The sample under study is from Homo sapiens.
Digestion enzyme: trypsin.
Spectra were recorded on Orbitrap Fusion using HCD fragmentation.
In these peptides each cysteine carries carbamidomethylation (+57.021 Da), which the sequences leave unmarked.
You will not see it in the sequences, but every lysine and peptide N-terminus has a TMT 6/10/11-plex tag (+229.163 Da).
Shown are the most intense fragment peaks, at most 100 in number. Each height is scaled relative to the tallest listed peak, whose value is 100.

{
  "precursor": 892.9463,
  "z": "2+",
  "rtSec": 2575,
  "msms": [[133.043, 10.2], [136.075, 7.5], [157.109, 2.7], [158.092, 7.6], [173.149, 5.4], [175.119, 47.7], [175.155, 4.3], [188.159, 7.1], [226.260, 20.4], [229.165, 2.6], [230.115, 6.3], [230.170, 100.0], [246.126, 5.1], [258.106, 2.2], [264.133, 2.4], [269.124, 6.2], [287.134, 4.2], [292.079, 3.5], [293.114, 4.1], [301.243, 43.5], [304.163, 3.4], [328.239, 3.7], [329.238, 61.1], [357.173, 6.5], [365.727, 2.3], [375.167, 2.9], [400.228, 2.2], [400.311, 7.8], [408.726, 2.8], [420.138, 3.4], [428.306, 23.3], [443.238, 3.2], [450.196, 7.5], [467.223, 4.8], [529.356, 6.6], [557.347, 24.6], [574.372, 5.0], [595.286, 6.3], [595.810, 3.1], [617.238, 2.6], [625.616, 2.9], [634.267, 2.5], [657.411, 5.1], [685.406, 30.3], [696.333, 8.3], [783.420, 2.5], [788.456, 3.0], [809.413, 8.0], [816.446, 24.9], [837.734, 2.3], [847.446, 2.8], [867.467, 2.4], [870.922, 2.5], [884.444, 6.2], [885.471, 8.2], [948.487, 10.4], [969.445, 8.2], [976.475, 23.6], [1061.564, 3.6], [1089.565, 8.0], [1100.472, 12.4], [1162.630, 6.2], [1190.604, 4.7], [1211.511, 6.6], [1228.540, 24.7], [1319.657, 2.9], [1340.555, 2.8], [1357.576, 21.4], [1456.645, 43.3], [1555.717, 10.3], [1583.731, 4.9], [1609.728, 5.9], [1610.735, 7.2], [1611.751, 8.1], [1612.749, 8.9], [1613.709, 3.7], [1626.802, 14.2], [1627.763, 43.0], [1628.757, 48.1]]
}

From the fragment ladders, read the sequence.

Precursor m/z = 892.9463, charge = 2+, neutral mass = 1783.878 Da.

y series from the C-terminal end, starting value H2O + H+ (19.018):
y1 175.119: +156.101 = R
y2 304.163: +129.044 = E
y3 467.223: +163.060 = Y
y4 595.286: +128.063 = Q
y5 696.333: +101.047 = T
y6 809.413: +113.080 = L/I
y7 969.445: +160.032 = C(+57.02)
y8 1100.472: +131.027 = M
y9 1228.540: +128.068 = Q
y10 1357.576: +129.036 = E
y11 1456.645: +99.069 = V
The whole peptide (MH+) lies 328.24 above the last y ion, matching V with the terminal +229.16

b ladder, read from the N-terminal end, beginning with a proton (1.007):
b1 329.238: +328.231 = V with the terminal +229.16
b2 428.306: +99.068 = V
b3 557.347: +129.041 = E
b4 685.406: +128.059 = Q
b5 816.446: +131.040 = M
b6 976.475: +160.029 = C(+57.02)
b7 1089.565: +113.090 = L/I
b8 1190.604: +101.039 = T

VVEQMCITQYER matches; calculated mass 1783.880 Da. The steps do not tell L from I, so the letters chosen there are not shown by the ladders.

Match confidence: confident
Peak labels:
- cleaved tag, 230.170
- b1, 329.238
- y1, 175.119
- a1, 301.243
- y11, 1456.645
- b4, 685.406
- b5, 816.446
- y9, 1228.540
- b3, 557.347
- b6, 976.475
- b2, 428.306
- y10, 1357.576
- y8, 1100.472
- a6, 948.487
- imm. C(cam), 133.043
- y5, 696.333
- y7, 969.445
- y6, 809.413
- b7, 1089.565
- a2, 400.311
- y1-17, 158.092
- imm. Y, 136.075
- y3-17, 450.196
- a3, 529.356
- y9-17, 1211.511
- int(VEQ), 357.173
- int(TQ), 230.115
- y4, 595.286
- a4, 657.411
- y3, 467.223
- b8, 1190.604
- y2-17, 287.134
- int(YE), 293.114
- a7, 1061.564
- int(MC), 292.079
- int(QMC), 420.138
- y2, 304.163
- a5, 788.456
- int(CIT), 375.167
- y10-17, 1340.555
- y1-18, 157.109
- int(EQ), 258.106